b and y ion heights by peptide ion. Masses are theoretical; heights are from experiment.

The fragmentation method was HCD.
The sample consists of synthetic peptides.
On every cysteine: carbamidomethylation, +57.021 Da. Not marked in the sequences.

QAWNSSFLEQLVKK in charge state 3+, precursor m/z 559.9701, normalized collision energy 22
MZ 200.103 | rel 12 | assignment b2+
MZ 546.327 | rel 24 | assignment y9++
MZ 589.843 | rel 59 | assignment y10++
MZ 646.864 | rel 100 | assignment y11++
MZ 739.904 | rel 71 | assignment y12++
MZ 775.422 | rel 12 | assignment y13++

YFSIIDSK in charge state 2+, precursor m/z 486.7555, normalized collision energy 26
MZ 234.145 | rel 15 | assignment y2+
MZ 311.139 | rel 22 | assignment b2+
MZ 349.172 | rel 6 | assignment y3+
MZ 398.171 | rel 5 | assignment b3+
MZ 405.224 | rel 2 | assignment y7++
MZ 462.256 | rel 10 | assignment y4+
MZ 575.340 | rel 8 | assignment y5+
MZ 662.372 | rel 100 | assignment y6+
MZ 809.440 | rel 21 | assignment y7+

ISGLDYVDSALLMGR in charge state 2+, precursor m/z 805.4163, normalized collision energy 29
MZ 175.119 | rel 4 | assignment y1+
MZ 201.123 | rel 17 | assignment b2+
MZ 232.140 | rel 16 | assignment y2+
MZ 258.145 | rel 29 | assignment b3+
MZ 363.181 | rel 19 | assignment y3+
MZ 371.229 | rel 5 | assignment b4+
MZ 476.265 | rel 19 | assignment y4+
MZ 486.256 | rel 13 | assignment b5+
MZ 589.349 | rel 13 | assignment y5+
MZ 649.319 | rel 7 | assignment b6+
MZ 660.386 | rel 12 | assignment y6+
MZ 747.418 | rel 35 | assignment y7+
MZ 748.874 | rel 1 | assignment y14++
MZ 862.445 | rel 100 | assignment y8+
MZ 961.514 | rel 72 | assignment y9+
MZ 1021.484 | rel 3 | assignment b10+
MZ 1124.577 | rel 55 | assignment y10+
MZ 1239.604 | rel 72 | assignment y11+
MZ 1352.688 | rel 5 | assignment y12+
MZ 1409.709 | rel 14 | assignment y13+
MZ 1496.741 | rel 10 | assignment y14+

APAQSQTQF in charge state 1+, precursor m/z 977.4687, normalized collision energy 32
MZ 169.097 | rel 61 | assignment b2+
MZ 294.145 | rel 18 | assignment y2+
MZ 368.193 | rel 100 | assignment b4+
MZ 395.193 | rel 30 | assignment y3+
MZ 455.225 | rel 49 | assignment b5+
MZ 523.251 | rel 21 | assignment y4+
MZ 583.283 | rel 51 | assignment b6+
MZ 684.331 | rel 54 | assignment b7+
MZ 812.390 | rel 36 | assignment b8+
MZ 906.432 | rel 24 | assignment y8+

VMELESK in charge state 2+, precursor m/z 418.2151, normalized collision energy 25
MZ 147.113 | rel 2 | assignment y1+
MZ 231.116 | rel 19 | assignment b2+
MZ 234.145 | rel 22 | assignment y2+
MZ 360.159 | rel 4 | assignment b3+
MZ 363.187 | rel 7 | assignment y3+
MZ 368.681 | rel 6 | assignment y6++
MZ 476.271 | rel 18 | assignment y4+
MZ 605.314 | rel 100 | assignment y5+
MZ 736.355 | rel 78 | assignment y6+

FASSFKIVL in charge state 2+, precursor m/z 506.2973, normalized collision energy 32
MZ 132.102 | rel 55 | assignment y1+
MZ 219.113 | rel 100 | assignment b2+
MZ 231.170 | rel 26 | assignment y2+
MZ 306.145 | rel 9 | assignment b3+
MZ 393.177 | rel 10 | assignment b4+
MZ 472.349 | rel 16 | assignment y4+
MZ 540.245 | rel 13 | assignment b5+
MZ 619.418 | rel 12 | assignment y5+
MZ 668.340 | rel 20 | assignment b6+
MZ 706.450 | rel 8 | assignment y6+
MZ 781.424 | rel 53 | assignment b7+
MZ 793.482 | rel 35 | assignment y7+
MZ 864.519 | rel 16 | assignment y8+
MZ 880.493 | rel 17 | assignment b8+

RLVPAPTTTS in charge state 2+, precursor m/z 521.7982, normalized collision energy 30
MZ 106.050 | rel 13 | assignment y1+
MZ 207.098 | rel 34 | assignment y2+
MZ 269.179 | rel 1 | assignment b5++
MZ 270.192 | rel 1 | assignment b2+
MZ 308.145 | rel 4 | assignment y3+
MZ 317.705 | rel 8 | assignment b6++
MZ 368.229 | rel 5 | assignment b7++
MZ 369.261 | rel 35 | assignment b3+
MZ 466.314 | rel 1 | assignment b4+
MZ 469.277 | rel 2 | assignment b9++
MZ 506.246 | rel 17 | assignment y5+
MZ 537.351 | rel 100 | assignment b5+
MZ 577.283 | rel 2 | assignment y6+
MZ 634.404 | rel 1 | assignment b6+
MZ 674.336 | rel 8 | assignment y7+
MZ 735.451 | rel 37 | assignment b7+
MZ 773.404 | rel 1 | assignment y8+
MZ 836.499 | rel 35 | assignment b8+
MZ 937.547 | rel 3 | assignment b9+

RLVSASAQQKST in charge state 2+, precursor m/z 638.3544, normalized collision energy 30
MZ 120.066 | rel 5 | assignment y1+
MZ 207.098 | rel 6 | assignment y2+
MZ 307.685 | rel 1 | assignment b6++
MZ 335.193 | rel 27 | assignment y3+
MZ 343.203 | rel 5 | assignment b7++
MZ 369.261 | rel 11 | assignment b3+
MZ 407.233 | rel 8 | assignment b8++
MZ 456.293 | rel 3 | assignment b4+
MZ 463.251 | rel 7 | assignment y4+
MZ 471.262 | rel 8 | assignment b9++
MZ 527.330 | rel 11 | assignment b5+
MZ 535.309 | rel 8 | assignment b10++
MZ 578.825 | rel 100 | assignment b11++
MZ 591.310 | rel 3 | assignment y5+
MZ 614.362 | rel 19 | assignment b6+
MZ 662.347 | rel 2 | assignment y6+
MZ 685.399 | rel 35 | assignment b7+
MZ 749.379 | rel 2 | assignment y7+
MZ 813.458 | rel 67 | assignment b8+
MZ 907.448 | rel 2 | assignment y9+
MZ 941.516 | rel 85 | assignment b9+
MZ 1069.611 | rel 9 | assignment b10+

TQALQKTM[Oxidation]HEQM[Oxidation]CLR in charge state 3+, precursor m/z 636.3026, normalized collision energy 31
MZ 175.119 | rel 11 | assignment y1+
MZ 230.114 | rel 99 | assignment b2+
MZ 288.203 | rel 3 | assignment y2+
MZ 301.151 | rel 48 | assignment b3+
MZ 414.235 | rel 7 | assignment b4+
MZ 448.234 | rel 5 | assignment y3+
MZ 495.218 | rel 9 | assignment y7++
MZ 528.269 | rel 3 | assignment b9++
MZ 568.736 | rel 2 | assignment y8++
MZ 592.790 | rel 5 | assignment b10++
MZ 595.269 | rel 7 | assignment y4+
MZ 656.819 | rel 3 | assignment b11++
MZ 683.307 | rel 27 | assignment y10++
MZ 723.328 | rel 16 | assignment y5+
MZ 747.337 | rel 19 | assignment y11++
MZ 803.879 | rel 46 | assignment y12++
MZ 839.397 | rel 100 | assignment y13++
MZ 852.370 | rel 13 | assignment y6+
MZ 903.426 | rel 3 | assignment y14++
MZ 989.429 | rel 10 | assignment y7+
MZ 1237.512 | rel 4 | assignment y9+

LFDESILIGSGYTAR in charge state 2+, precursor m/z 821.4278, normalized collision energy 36
MZ 175.119 | rel 17 | assignment y1+
MZ 246.156 | rel 5 | assignment y2+
MZ 261.160 | rel 12 | assignment b2+
MZ 347.204 | rel 4 | assignment y3+
MZ 376.187 | rel 20 | assignment b3+
MZ 505.229 | rel 4 | assignment b4+
MZ 510.267 | rel 3 | assignment y4+
MZ 567.289 | rel 10 | assignment y5+
MZ 592.261 | rel 6 | assignment b5+
MZ 654.321 | rel 15 | assignment y6+
MZ 705.345 | rel 4 | assignment b6+
MZ 711.342 | rel 100 | assignment y7+
MZ 824.426 | rel 66 | assignment y8+
MZ 937.510 | rel 79 | assignment y9+
MZ 1050.594 | rel 21 | assignment y10+
MZ 1137.626 | rel 24 | assignment y11+
MZ 1266.669 | rel 10 | assignment y12+
MZ 1381.696 | rel 18 | assignment y13+
MZ 1528.764 | rel 1 | assignment y14+

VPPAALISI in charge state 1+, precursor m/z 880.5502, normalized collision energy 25
MZ 197.128 | rel 8 | assignment b2+
MZ 294.181 | rel 2 | assignment b3+
MZ 365.218 | rel 6 | assignment b4+
MZ 436.255 | rel 18 | assignment b5+
MZ 549.340 | rel 54 | assignment b6+
MZ 662.424 | rel 100 | assignment b7+
MZ 684.429 | rel 9 | assignment y7+
MZ 749.456 | rel 18 | assignment b8+
MZ 781.482 | rel 25 | assignment y8+

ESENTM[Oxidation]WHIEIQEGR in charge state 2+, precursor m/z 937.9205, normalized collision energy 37
MZ 175.119 | rel 17 | assignment y1+
MZ 217.082 | rel 5 | assignment b2+
MZ 232.140 | rel 37 | assignment y2+
MZ 361.183 | rel 11 | assignment y3+
MZ 460.167 | rel 3 | assignment b4+
MZ 489.242 | rel 24 | assignment y4+
MZ 491.259 | rel 23 | assignment y8++
MZ 561.215 | rel 4 | assignment b5+
MZ 602.326 | rel 43 | assignment y5+
MZ 731.368 | rel 76 | assignment y6+
MZ 844.452 | rel 90 | assignment y7+
MZ 981.511 | rel 100 | assignment y8+
MZ 1167.591 | rel 52 | assignment y9+